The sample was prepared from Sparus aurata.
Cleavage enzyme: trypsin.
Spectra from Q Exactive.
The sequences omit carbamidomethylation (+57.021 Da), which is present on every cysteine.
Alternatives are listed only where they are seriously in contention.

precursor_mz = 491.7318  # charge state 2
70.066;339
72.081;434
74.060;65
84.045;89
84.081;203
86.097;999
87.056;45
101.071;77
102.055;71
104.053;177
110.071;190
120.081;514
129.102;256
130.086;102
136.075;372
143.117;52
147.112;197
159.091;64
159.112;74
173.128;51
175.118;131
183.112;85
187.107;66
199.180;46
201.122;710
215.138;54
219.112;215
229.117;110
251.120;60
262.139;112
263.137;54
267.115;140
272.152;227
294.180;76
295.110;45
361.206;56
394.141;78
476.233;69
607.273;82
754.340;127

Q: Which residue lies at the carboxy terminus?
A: Lysine, written K.

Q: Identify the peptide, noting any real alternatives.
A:
#1 DLFMDVDK 0.99

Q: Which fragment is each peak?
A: 147.112 is y1 | 262.139 is y2 | 361.206 is y3 | 476.233 is y4 | 607.273 is y5 | 754.340 is y6 | 229.117 is b2 | 129.102 is y1-H2O | 130.086 is y1-NH3 | 201.122 is a2 | 394.141 is int FMD | 72.081 is immonium V | 84.081 is immonium K-NH3 | 86.097 is immonium L/I | 104.053 is immonium M | 120.081 is immonium F

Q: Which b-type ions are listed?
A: b2.